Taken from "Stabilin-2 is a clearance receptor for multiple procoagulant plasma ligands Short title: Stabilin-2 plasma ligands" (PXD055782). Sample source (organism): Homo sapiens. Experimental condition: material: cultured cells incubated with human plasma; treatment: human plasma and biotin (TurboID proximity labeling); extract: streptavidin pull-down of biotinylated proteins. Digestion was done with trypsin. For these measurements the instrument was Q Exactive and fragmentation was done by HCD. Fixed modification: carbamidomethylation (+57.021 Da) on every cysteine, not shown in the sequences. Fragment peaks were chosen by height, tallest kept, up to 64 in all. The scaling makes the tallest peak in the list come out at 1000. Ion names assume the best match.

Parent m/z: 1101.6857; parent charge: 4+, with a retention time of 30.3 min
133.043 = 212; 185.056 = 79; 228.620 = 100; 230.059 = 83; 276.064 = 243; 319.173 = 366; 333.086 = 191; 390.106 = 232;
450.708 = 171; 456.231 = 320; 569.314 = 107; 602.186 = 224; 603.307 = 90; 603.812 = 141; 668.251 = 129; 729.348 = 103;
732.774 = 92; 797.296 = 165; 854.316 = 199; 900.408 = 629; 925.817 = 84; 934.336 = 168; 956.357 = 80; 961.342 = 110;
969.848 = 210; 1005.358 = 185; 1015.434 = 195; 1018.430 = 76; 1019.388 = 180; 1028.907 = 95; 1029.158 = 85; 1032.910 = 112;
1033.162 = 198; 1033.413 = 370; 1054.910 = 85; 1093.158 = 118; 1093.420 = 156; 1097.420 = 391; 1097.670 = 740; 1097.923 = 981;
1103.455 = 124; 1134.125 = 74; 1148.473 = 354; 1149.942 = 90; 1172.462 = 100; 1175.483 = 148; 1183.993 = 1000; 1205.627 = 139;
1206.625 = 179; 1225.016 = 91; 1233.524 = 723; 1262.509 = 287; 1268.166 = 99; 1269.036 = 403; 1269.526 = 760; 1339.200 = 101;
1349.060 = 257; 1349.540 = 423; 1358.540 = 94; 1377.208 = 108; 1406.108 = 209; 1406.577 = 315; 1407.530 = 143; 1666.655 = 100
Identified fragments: 319.173 = y3, 456.231 = y4, 228.620 = y4^2, 569.314 = y5, 729.348 = y6, 900.408 = y8, 450.708 = y8^2, 1015.434 = y9, 1262.509 = y11, 1666.655 = y14, 1097.923 = y18^2, 1148.473 = y19^2, 1183.993 = y20^2, 1233.524 = y21^2, 1269.036 = y22^2, 1349.060 = y23^2, 1268.166 = y32^3, 276.064 = b2, 333.086 = b3, 390.106 = b4, 602.186 = b6, 1005.358 = b9, 668.251 = b12^2, 732.774 = b13^2, 797.296 = b14^2, 854.316 = b15^2, 934.336 = b16^2, 969.848 = b17^2, 1019.388 = b18^2, 1054.910 = b19^2, 956.357 = b25^3, 1175.483 = y20-17^2, 1225.016 = y21-17^2, 925.817 = b16-17^2, 961.342 = b17-17^2, 133.043 = a1, 1097.420 = parent-17^4, 1097.670 = parent-17^4 M+1, 1269.526 = y22^2 M+1
Match: CDGGPDCKDKSDEENCAVATCRPDEFQCSDGNCIHGSR (almost certain)
PTMs: only the fixed ones
Share of listed intensity explained: 75%
Bond coverage: 23 of 37
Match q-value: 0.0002
Precursor neutral mass: 4402.714 Da